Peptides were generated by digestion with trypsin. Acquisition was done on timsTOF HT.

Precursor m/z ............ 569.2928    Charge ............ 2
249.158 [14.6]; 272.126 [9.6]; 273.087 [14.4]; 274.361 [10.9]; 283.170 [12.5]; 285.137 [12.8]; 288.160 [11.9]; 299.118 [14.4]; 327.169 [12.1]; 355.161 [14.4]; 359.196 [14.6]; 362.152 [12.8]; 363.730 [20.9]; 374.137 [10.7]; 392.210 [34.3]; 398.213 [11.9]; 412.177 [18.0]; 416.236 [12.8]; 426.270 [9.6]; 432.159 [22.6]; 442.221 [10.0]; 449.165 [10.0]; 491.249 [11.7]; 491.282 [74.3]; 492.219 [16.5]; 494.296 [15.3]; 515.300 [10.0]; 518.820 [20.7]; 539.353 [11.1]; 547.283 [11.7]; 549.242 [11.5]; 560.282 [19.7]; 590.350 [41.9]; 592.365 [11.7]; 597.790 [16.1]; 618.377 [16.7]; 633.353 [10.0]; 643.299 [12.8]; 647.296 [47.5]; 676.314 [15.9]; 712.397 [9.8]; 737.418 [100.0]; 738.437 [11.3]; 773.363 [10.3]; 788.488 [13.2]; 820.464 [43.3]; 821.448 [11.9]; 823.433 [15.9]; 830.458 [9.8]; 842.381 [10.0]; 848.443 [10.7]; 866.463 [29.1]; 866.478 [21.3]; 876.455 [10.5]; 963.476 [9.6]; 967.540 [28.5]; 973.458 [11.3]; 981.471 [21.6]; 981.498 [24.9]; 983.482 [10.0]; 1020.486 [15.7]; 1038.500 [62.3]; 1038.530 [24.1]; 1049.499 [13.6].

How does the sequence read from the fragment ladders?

The precursor has m/z 569.2928 and charge 2+, which gives a neutral mass of 1136.571 Da.

Take water plus a proton (19.018) as the start and read the y series from the C-terminus:
y ion 392.210: +373.192 = a stretch of undetermined residues
y ion 491.282: +99.072 = V
y ion 590.350: +99.068 = V
y ion 737.418: +147.068 = F
y ion 866.463: +129.045 = E
y ion 981.498: +115.035 = D
y ion 1038.500: +57.002 = G
Step from the final y ion to the whole peptide (MH+): 99.08 = V

b series read N-terminus first; origin at a proton (1.007):
b ion 272.126: +271.119 = maybe D + R; order not shown
b ion 647.296: +375.170 = a stretch of undetermined residues

So far the sequence reads VGDEFVV(373.192 Da), with masses in place of the unread parts.

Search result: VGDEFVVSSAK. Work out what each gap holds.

373.192 = SSAK (calculated 373.196)
Its calculated mass is 1136.571 Da, and the precursor gives 1136.571.

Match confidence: 0.99
Peak labels: 272.126 = b_3, 288.160 = y_3-NH3, 392.210 = y_4, 449.165 = internal GDEF, 491.249 = y_9^2, 491.282 = y_5, 560.282 = precursor-H2O^2, 590.350 = y_6, 647.296 = b_6, 737.418 = y_7, 848.443 = y_8-H2O, 866.463 = y_8, 963.476 = y_9-H2O, 973.458 = b_10-H2O, 981.498 = y_9, 1020.486 = y_10-H2O, 1038.500 = y_10